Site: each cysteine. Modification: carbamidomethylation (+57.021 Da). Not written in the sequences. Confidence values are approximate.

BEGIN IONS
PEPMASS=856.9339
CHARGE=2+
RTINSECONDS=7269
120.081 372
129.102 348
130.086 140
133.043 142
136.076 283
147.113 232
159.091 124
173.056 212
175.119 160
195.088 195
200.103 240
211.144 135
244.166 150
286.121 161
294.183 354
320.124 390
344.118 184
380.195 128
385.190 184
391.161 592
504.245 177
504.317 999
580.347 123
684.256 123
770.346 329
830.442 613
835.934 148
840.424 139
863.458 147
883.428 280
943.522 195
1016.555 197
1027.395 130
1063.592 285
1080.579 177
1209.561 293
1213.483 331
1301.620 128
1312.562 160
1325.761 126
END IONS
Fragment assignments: y1 +R at 175.12 | y10 at 1301.62 | b2 +AQ at 200.10 | imm. Y at 136.08
ID: AQIVYYLAENLEMR
Match probability: 0.60

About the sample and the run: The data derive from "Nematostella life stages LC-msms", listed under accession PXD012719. Organism(s): Nematostella vectensis. Protease used: trypsin. MS2 spectra: HCD, acquired on Q Exactive.